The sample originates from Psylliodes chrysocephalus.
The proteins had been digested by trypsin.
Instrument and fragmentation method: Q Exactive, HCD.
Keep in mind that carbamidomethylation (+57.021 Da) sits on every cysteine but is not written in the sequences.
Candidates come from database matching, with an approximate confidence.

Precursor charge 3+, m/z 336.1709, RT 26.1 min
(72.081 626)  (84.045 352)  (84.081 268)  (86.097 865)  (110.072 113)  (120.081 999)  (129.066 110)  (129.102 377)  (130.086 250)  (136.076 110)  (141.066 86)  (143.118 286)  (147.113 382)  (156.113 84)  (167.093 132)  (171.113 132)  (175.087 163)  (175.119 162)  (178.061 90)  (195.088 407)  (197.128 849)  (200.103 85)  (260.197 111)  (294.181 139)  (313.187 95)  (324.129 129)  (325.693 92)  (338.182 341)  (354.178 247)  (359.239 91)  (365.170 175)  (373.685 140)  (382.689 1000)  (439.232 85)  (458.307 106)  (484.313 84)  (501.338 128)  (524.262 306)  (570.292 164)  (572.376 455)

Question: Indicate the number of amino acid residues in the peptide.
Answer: 8 residues long.

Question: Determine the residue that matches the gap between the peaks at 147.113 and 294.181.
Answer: Gap of 147.068 observed, consistent with residue mass 147.068 for phenylalanine (F).

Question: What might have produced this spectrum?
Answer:
1) ELGHEFFK: 99%

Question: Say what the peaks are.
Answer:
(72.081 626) [unknown]  (84.045 352) [immonium E-H2O]  (84.081 268) [immonium K-NH3]  (86.097 865) [immonium L/I]  (110.072 113) [immonium H]  (120.081 999) [immonium F]  (129.066 110) [unknown]  (129.102 377) [y1-H2O]  (130.086 250) [y1-NH3]  (136.076 110) [unknown]  (141.066 86) [unknown]  (143.118 286) [LG-CO internal]  (147.113 382) [y1]  (156.113 84) [unknown]  (167.093 132) [GH-CO internal]  (171.113 132) [LG internal]  (175.087 163) [unknown]  (175.119 162) [unknown]  (178.061 90) [unknown]  (195.088 407) [GH internal]  (197.128 849) [unknown]  (200.103 85) [unknown]  (260.197 111) [unknown]  (294.181 139) [y2]  (313.187 95) [unknown]  (324.129 129) [GHE internal]  (325.693 92) [unknown]  (338.182 341) [unknown]  (354.178 247) [y5++]  (359.239 91) [unknown]  (365.170 175) [unknown]  (373.685 140) [y6-H2O++]  (382.689 1000) [y6++]  (439.232 85) [y7++]  (458.307 106) [unknown]  (484.313 84) [unknown]  (501.338 128) [unknown]  (524.262 306) [unknown]  (570.292 164) [y4]  (572.376 455) [unknown]